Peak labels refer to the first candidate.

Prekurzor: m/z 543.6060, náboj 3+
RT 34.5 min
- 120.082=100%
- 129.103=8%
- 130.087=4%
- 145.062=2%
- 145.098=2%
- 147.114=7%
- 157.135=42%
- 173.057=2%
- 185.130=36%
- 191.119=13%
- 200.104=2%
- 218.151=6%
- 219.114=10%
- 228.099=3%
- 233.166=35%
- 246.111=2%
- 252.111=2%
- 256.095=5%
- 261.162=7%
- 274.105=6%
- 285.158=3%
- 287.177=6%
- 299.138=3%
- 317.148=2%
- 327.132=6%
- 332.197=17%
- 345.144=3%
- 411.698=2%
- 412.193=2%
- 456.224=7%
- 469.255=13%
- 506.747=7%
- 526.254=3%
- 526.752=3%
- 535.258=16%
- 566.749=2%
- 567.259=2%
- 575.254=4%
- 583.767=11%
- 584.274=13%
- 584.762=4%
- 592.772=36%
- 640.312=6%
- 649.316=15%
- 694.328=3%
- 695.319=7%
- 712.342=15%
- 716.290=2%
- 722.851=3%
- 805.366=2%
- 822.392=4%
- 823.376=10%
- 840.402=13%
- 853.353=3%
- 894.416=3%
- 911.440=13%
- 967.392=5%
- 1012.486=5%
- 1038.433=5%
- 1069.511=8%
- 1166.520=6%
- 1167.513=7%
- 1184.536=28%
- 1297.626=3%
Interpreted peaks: 120.082 imm(F), 129.103 y1-H2O+, 130.087 y1-NH3+, 145.062 int N(deam)G-CO, 147.114 y1+, 157.135 a2+, 173.057 int N(deam)G, 185.130 b2+, 191.119 int AF-CO, 200.104 int AQ, 218.151 y2+, 219.114 int AF, 233.166 int FL-CO, 252.111 int HN, 256.095 int N(deam)GT-H2O, 261.162 int FL, 274.105 int N(deam)GT, 332.197 b3+, 345.144 int N(deam)GTA, 411.698 y7-H2O++, 412.193 y7-NH3++, 456.224 y8++, 469.255 y4+, 506.747 y9++, 526.254 y10-H2O++, 526.752 y10-H2O++ isotope, 535.258 y10++, 567.259 y5-NH3+, 583.767 y11-H2O++, 584.274 y11-H2O++ isotope, 592.772 y11++, 640.312 b12-H2O++, 649.316 b12++, 694.328 y6-H2O+, 695.319 y6-NH3+, 712.342 y6+, 722.851 y13++, 822.392 y7-H2O+, 823.376 y7-NH3+, 840.402 y7+, 894.416 y8-NH3+, 911.440 y8+, 1012.486 y9+, 1069.511 y10+, 1166.520 y11-H2O+, 1167.513 y11-NH3+, 1184.536 y11+, 1297.626 b12+
Possible peptides:
1. LAFLN(deam)GTAQQDHNAK (very strong, 99%)
Mods: deamidation on N5 | Molecular formula: C70H109N21O24 | Theoretical neutral mass: 1627.7954 Da | Cleavages seen: 12 of 14 | Taxon: Trichoplusia ni | Precursor neutral mass: 1627.796 Da | Order not fixed by the main ion series: L1-A2, Q10-D11

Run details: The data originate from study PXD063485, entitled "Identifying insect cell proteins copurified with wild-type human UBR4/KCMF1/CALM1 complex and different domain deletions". This one is from Trichoplusia ni. Experimental condition: strain: High Five cells; material: purified recombinant human UBR4/KCMF1/CALM1 complex with copurified insect proteins; extract: HisTrap affinity and size-exclusion purification. Proteins were proteolysed with trypsin. The mass spectrometer used was Orbitrap Exploris 480, with HCD as the fragmentation method.